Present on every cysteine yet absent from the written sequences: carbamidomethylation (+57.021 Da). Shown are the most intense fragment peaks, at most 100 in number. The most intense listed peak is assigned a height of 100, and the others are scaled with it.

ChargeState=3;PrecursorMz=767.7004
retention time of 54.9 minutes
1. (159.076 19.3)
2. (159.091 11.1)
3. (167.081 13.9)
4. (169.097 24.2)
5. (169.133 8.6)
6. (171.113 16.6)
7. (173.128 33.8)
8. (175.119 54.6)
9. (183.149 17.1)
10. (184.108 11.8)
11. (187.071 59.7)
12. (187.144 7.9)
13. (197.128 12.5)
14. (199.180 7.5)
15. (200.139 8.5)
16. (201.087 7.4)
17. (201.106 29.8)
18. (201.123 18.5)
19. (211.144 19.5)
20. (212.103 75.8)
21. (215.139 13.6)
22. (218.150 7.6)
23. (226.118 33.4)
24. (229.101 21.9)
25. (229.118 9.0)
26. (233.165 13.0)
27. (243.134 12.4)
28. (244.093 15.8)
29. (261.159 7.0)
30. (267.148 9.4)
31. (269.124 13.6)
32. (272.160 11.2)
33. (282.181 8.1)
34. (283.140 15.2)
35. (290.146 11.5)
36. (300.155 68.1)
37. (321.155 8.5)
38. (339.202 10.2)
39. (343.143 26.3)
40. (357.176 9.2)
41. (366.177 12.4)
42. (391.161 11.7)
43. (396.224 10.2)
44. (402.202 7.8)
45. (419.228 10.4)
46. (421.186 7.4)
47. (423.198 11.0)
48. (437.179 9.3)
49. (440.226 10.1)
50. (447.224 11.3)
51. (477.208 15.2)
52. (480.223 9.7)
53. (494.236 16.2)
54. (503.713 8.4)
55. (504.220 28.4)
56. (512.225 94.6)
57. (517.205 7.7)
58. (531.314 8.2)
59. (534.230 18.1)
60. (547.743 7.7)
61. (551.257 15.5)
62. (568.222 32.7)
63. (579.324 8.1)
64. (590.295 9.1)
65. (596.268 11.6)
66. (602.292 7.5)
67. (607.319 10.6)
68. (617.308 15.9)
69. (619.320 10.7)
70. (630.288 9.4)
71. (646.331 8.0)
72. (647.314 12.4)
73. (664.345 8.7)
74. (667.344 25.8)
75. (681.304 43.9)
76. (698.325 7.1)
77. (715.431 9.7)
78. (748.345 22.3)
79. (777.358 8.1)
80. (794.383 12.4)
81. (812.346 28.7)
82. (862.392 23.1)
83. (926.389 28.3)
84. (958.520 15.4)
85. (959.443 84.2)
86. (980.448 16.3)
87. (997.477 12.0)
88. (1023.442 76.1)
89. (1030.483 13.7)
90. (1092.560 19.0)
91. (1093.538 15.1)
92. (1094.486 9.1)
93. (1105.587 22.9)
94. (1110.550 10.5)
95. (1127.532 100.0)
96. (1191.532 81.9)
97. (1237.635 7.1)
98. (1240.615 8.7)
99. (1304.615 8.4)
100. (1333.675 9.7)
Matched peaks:
m/z 175.119: y1 +R
m/z 290.146: y2 +D
m/z 421.186: y3 +M
m/z 568.222: y4 +M[+15.9949]
m/z 681.304: y5 +L
m/z 812.346: y6 +M
m/z 926.389: y7 +N
m/z 1023.442: y8 +P
m/z 512.225: y8 2+
m/z 1094.486: y9 +A
m/z 547.743: y9 2+
m/z 1191.532: y10 +P
m/z 596.268: y10 2+
m/z 1304.615: y11 +L
m/z 187.071: b2 +GE
m/z 300.155: b3 +L
m/z 447.224: b4 +F
m/z 997.477: b10
m/z 1110.550: b11 +L
m/z 504.220: y4-CH4SO
m/z 617.308: y5-CH4SO
m/z 748.345: y6-CH4SO
m/z 862.392: y7-CH4SO
m/z 959.443: y8-CH4SO
m/z 480.223: y8-CH4SO 2+
m/z 503.713: y8-NH3 2+
m/z 1030.483: y9-CH4SO
m/z 1127.532: y10-CH4SO
m/z 1240.615: y11-CH4SO
m/z 980.448: b10-NH3
m/z 1093.538: b11-NH3
m/z 159.076: a2
m/z 272.160: a3
m/z 419.228: a4
m/z 269.124: GPN internal
m/z 282.181: LPA internal
m/z 283.140: GPQ internal
m/z 339.202: PQL internal
m/z 343.143: PNM internal
m/z 366.177: PNGP internal
m/z 396.224: GPQL internal
m/z 494.236: PNGPQ internal
m/z 607.319: PNGPQL internal
Candidate sequences: {"GELFGPNGPQLPAPNMLM[+15.9949]MDR": 0.60, "GELFGPNGPQLPAPNMLMM[+15.9949]DR": 0.40}
Localization is not certain.
Measured neutral mass: 2300.079 Da

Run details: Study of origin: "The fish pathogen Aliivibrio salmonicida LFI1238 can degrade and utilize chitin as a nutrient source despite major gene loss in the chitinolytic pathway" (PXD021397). Taxon: Aliivibrio salmonicida LFI1238. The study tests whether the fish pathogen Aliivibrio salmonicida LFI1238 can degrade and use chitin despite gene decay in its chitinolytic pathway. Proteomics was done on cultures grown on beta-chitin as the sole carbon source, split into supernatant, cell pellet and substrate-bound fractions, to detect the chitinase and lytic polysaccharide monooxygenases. Cultures in minimal medium with 1% beta-chitin harvested at mid-exponential phase; supernatant, pellet and chitin-bound fractions; BugBuster lysis, TCA precipitation, short SDS-gel cleanup, in-gel trypsin digestion, C18 ZipTip; label-free LC-MS/MS on Q Exactive. Digestion was done with trypsin. Spectra from Q Exactive, fragmentation method HCD.